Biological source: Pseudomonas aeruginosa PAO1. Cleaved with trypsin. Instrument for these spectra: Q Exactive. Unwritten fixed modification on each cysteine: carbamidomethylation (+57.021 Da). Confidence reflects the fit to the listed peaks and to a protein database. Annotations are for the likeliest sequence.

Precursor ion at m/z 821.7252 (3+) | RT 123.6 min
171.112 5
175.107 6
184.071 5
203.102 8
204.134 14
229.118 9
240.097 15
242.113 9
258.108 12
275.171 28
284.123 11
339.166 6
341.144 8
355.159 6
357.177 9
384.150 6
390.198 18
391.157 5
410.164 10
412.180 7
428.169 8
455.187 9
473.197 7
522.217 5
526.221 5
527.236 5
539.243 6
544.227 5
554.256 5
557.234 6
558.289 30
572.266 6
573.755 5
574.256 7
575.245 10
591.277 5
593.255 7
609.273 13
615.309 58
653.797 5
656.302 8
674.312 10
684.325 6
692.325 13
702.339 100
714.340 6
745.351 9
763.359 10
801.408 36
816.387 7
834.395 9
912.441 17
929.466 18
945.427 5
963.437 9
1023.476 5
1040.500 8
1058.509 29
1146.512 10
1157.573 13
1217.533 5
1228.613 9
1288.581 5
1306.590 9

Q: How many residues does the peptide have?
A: 27 residues.

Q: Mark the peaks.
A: 204.134 y2; 275.171 y3; 390.198 y4; 558.289 y6; 615.309 y7; 702.339 y8; 801.408 y9; 929.466 y10; 1058.509 y11; 1157.573 y12; 1228.613 y13; 203.102 b2; 522.217 b5; 593.255 b6; 692.325 b7; 763.359 b8; 834.395 b9; 963.437 b10; 1306.590 b15; 684.325 y8-18; 912.441 y10-17; 1040.500 y11-18; 242.113 b3-18; 575.245 b6-18; 674.312 b7-18; 745.351 b8-18; 816.387 b9-18; 945.427 b10-18; 1146.512 b13-18; 1217.533 b14-18; 1288.581 b15-18; 175.107 a2; 171.112 int AV; 229.118 int VE; 240.097 int EQ-18; 258.108 int EQ; 284.123 int PAD; 339.166 int VEQ-18; 341.144 int GPAD; 355.159 int PADA; 357.177 int VEQ; 412.180 int PADAG

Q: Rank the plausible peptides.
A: TTGFDAVAAEGGSAAVEQVSGPADAGK
Confidence: 99%

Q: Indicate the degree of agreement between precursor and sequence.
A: m/z (calc) = 821.7260; error = -1.0 ppm.

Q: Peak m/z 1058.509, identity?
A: For m/z 1058.509, the assignment is y11: the last 11 residues (EQVSGPADAGK), charge 1+.

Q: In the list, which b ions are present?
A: b2, b5, b6, b7, b8, b9, b10 and b15.

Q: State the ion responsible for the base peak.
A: It is y8 at m/z 702.339: the last 8 residues (SGPADAGK), charge 1+.